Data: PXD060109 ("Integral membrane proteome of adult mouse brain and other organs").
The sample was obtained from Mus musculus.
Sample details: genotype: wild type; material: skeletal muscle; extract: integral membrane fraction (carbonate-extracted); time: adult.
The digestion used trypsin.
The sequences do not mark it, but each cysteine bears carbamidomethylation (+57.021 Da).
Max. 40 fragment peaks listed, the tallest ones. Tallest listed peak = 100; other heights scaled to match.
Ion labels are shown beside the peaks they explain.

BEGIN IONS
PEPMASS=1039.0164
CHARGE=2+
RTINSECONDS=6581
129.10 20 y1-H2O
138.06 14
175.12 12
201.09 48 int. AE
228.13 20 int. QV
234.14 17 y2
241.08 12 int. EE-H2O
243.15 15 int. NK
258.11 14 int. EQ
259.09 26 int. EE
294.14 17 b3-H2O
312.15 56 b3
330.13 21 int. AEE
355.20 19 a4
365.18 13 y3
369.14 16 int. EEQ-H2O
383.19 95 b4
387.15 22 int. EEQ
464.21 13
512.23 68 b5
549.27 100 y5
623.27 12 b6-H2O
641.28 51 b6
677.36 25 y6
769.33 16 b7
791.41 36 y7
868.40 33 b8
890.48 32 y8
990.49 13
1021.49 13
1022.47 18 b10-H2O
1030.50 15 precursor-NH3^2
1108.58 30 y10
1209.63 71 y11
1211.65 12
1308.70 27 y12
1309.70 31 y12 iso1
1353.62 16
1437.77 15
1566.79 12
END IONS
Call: [Gln->pyro-Glu]-QSLAEEQVTAFVNKPSMSK (0.99)
PTMs: cyclisation to pyroglutamate on the N-terminus | Calculated mass: 2076.0198 Da | Precursor mass error: -0.7 ppm | Intensity explained: 89% | Backbone bonds with an ion: 13 of 18 | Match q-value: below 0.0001